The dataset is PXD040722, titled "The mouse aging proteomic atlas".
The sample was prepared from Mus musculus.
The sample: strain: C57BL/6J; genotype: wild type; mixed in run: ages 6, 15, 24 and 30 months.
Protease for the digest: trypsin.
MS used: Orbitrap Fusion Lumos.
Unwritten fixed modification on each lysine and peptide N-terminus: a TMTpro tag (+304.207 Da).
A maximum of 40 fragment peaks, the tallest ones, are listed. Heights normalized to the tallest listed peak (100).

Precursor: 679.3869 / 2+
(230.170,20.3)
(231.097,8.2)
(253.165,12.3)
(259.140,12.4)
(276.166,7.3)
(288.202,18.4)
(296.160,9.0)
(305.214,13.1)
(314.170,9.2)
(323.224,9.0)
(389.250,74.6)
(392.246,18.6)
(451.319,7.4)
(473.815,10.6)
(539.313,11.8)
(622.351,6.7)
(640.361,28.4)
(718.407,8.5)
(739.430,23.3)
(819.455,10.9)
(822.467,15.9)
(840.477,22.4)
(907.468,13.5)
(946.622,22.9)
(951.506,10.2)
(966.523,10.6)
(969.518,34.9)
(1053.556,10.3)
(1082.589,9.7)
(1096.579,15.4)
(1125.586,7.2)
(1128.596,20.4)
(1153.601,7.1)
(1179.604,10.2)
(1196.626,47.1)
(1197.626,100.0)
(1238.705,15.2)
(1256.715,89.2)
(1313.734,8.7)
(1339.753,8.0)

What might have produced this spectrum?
{"SFTVTELRT": "99%"}

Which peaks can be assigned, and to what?
mz,ion
276.166,y(2)
389.250,y(3)
718.407,y(6)
819.455,y(7)
966.523,y(8)
392.246,b(1)
539.313,b(2)
640.361,b(3)
739.430,b(4)
840.477,b(5)
969.518,b(6)
1238.705,b(8)
259.140,y(2)-NH3
622.351,b(3)-H2O
822.467,b(5)-H2O
951.506,b(6)-H2O
231.097,int TE
305.214,intact tag

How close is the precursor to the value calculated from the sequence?
By calculation the m/z is 679.3860, which means an error of +1.4 ppm.

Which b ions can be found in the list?
b1, b2, b3, b4, b5, b6 and b8.

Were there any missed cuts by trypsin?
1, located after R8.